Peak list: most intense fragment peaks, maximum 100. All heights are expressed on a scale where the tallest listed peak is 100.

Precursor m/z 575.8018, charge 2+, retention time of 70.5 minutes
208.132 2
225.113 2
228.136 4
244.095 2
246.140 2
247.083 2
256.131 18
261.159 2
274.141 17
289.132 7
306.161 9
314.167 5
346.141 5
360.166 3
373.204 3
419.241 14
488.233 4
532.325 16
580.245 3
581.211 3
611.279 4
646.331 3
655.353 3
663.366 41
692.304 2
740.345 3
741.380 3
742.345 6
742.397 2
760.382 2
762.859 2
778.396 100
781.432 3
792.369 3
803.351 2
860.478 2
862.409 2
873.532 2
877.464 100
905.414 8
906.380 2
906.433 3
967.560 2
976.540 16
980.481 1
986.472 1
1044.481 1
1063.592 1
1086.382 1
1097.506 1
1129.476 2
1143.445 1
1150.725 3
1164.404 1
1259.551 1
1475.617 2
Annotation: y2 306.161, y3 419.241, y4 532.325, y5 663.366, y6 778.396, y7 877.464, y8 976.540, b3 274.141, b4 373.204, b5 488.233, y2-NH3 289.132, y5-NH3 646.331, y6-H2O 760.382, b3-H2O 256.131, a3 246.140, internal VDM 346.141
Peptide: SSVVDMLIMR
Match confidence: 0.99
Modifications: none
Elemental formula: C48H87N13O15S2
Monoisotopic mass: 1149.5886 Da
Precursor error: +0.4 ppm
Cleavages seen: 7 of 9
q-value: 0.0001
Observed mass: 1149.589 Da
Order not fixed by the main ion series: M9-R10

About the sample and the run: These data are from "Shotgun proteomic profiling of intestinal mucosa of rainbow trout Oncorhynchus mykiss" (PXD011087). The sample was obtained from Oncorhynchus mykiss. Sample details: material: posterior intestinal mucosa; treatment: mock exposure (sterile tryptic soya broth); time: 3 days post exposure; extract: FASP tryptic digest. Proteins were cut into peptides with trypsin. What were the spectra measured on? TripleTOF 5600.